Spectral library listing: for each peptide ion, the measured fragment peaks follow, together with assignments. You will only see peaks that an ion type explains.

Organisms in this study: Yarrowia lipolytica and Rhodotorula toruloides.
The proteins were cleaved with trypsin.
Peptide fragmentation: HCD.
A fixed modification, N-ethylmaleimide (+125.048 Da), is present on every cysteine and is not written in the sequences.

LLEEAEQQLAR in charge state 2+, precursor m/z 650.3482
175.119: 81 y1 | 199.181: 605 a2 | 201.087: 35 internal EA | 215.139: 40 internal LE-CO | 227.176: 319 b2
241.083: 31 internal EE-H2O | 243.135: 70 internal LE | 246.157: 142 y2 | 259.093: 62 internal EE | 312.121: 34 internal EEA-H2O
330.134: 41 internal EEA | 356.219: 97 b3 | 359.241: 81 y3 | 372.179: 46 internal LEE | 443.214: 36 internal LEEA
457.271: 23 a4 | 485.263: 53 b4 | 487.301: 122 y4 | 537.267: 45 y9++ | 556.301: 22 b5
593.810: 53 y10++ | 598.334: 22 y5-NH3 | 615.362: 210 y5 | 744.405: 314 y6 | 815.441: 476 y7
926.478: 52 y8-H2O | 941.464: 26 b8 | 944.485: 447 y8 | 1037.510: 22 b9-NH3 | 1055.516: 92 y9-H2O
1073.529: 999 y9 | 1186.617: 75 y10
Assignment confidence: 99%